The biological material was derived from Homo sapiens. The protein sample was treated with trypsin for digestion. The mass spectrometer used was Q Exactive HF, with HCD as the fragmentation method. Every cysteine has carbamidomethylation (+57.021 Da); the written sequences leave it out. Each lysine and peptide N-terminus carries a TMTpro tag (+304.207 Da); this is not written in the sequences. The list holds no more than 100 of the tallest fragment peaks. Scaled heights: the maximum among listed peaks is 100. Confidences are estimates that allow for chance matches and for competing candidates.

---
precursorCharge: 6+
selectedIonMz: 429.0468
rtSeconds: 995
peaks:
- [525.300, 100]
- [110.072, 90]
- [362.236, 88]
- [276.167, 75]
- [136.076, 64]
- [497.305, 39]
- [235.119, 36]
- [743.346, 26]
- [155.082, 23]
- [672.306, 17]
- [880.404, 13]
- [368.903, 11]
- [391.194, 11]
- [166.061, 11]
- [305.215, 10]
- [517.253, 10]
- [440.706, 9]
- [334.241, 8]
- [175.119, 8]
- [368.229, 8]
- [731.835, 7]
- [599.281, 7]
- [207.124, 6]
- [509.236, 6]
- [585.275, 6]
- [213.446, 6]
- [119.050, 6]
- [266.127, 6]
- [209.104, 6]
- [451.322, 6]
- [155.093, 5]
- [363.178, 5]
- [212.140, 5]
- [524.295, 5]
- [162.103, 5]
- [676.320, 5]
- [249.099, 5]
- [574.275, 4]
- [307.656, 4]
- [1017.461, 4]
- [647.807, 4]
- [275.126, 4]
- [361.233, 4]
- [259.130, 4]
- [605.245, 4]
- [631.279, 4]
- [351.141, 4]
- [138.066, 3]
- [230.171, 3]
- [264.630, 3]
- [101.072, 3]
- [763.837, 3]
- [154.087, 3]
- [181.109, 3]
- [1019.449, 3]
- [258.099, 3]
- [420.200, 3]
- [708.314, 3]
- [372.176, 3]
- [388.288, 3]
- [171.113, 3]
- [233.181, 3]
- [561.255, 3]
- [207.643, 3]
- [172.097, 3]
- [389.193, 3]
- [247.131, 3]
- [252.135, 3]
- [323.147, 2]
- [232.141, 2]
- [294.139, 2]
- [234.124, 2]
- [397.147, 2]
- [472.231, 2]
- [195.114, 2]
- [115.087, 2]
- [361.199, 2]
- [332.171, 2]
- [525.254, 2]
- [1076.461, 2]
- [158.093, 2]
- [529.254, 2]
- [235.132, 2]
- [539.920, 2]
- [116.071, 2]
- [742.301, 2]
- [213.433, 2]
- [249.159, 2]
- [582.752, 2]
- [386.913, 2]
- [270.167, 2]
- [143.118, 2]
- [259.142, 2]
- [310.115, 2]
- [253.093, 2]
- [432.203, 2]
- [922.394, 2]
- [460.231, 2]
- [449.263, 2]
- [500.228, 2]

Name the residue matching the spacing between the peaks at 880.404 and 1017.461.
The residue mass of histidine (H) is 137.059, which matches the gap of 137.057.

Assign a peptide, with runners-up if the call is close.
GYLGPPHQGPPM(+15.99)HHASGHDTR (very high, 99%)

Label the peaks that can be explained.
175.119 is y1; 276.167 is y2; 391.194 is y3; 264.630 is y4++; 585.275 is y5; 672.306 is y6; 743.346 is y7; 372.176 is y7++; 880.404 is y8; 440.706 is y8++; 294.139 is y8+++; 1017.461 is y9; 509.236 is y9++; 582.752 is y10++; 631.279 is y11++; 708.314 is y13++; 362.236 is b1; 525.300 is b2; 158.093 is y1-NH3; 259.142 is y2-NH3; 500.228 is y9-H2O++; 599.281 is y11-CH4SO++; 676.320 is y13-CH4SO++; 763.837 is y14-NH3++; 334.241 is a1; 497.305 is a2; 143.118 is internal LG-CO; 155.082 is internal GP; 171.113 is internal LG; 181.109 is internal HA-CO; 195.114 is internal PP; 207.124 is internal PH-CO; 209.104 is internal HA; 235.119 is internal PH; 247.131 is internal HH-CO; 252.135 is internal GPP; 253.093 is internal HD; 266.127 is internal HQ; 275.126 is internal HH; 310.115 is internal GHD; 323.147 is internal HQG; 332.171 is internal PPH; 363.178 is internal PHQ; 389.193 is internal GPPH; 397.147 is internal SGHD; 420.200 is internal PHQG; 460.231 is internal PPHQ; 517.253 is internal PPHQG; 101.072 is Imm-Q; 110.072 is Imm-H; 136.076 is Imm-Y; 305.215 is cleaved tag

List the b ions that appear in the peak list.
b1 and b2.

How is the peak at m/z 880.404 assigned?
The ion at m/z 880.404 is y8, corresponding to the last 8 residues (HASGHDTR), charge 1+.

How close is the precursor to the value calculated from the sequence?
Calculated m/z 429.0467 implies an error of +0.2 ppm.

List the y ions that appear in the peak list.
y1, y2, y3, y4, y5, y6, y7, y8, y9, y10, y11 and y13.